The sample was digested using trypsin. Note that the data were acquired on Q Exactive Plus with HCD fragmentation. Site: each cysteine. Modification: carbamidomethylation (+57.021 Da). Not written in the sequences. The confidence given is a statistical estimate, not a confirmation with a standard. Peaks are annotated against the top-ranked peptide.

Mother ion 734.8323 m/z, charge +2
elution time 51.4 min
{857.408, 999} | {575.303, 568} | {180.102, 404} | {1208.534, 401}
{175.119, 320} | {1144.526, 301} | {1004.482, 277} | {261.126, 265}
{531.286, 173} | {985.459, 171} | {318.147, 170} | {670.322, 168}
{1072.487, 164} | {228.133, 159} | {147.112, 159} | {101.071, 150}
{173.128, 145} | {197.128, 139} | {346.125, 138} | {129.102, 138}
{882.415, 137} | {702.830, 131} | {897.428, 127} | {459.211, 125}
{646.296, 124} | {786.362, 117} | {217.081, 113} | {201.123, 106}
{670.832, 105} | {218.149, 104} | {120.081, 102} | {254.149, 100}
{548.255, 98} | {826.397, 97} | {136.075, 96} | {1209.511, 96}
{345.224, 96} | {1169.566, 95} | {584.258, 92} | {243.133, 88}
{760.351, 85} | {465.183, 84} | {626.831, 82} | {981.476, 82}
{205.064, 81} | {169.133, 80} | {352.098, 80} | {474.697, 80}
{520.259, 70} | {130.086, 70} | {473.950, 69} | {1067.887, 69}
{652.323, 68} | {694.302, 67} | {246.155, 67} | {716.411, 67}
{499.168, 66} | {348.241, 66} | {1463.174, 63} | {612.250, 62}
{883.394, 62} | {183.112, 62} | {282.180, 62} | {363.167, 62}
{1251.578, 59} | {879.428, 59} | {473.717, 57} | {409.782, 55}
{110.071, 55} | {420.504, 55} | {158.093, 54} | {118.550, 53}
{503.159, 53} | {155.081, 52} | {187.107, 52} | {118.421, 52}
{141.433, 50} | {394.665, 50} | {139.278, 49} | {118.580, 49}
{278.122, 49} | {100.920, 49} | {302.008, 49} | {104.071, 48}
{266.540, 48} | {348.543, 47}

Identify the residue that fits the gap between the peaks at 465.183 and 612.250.
The gap amounts to 147.067; the matching residue is phenylalanine (F) at residue mass 147.068.

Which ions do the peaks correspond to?
y1 +R 175.119
y2 +A 246.155
y3 +V 345.224
y5 +GE 531.286
y7 +ND 760.351
y8 +P 857.408
y9 +F 1004.482
y11 +GM[+15.9949] 1208.534
b2 +LM[+15.9949] 261.126
b3 +G 318.147
b4 +M[+15.9949] 465.183
b5 +F 612.250
y1-NH3 158.093
b2-CH4SO 197.128
b3-CH4SO 254.149
b5-CH4SO 548.255
a5 584.258
prec-CH4SO++ 702.830
internal M[+15.9949]GM[+15.9949] 352.098
internal M[+15.9949]GM[+15.9949]F 499.168
F immonium 120.081

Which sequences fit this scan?
LM[+15.9949]GM[+15.9949]FPNDGEVAR (firm, 99%)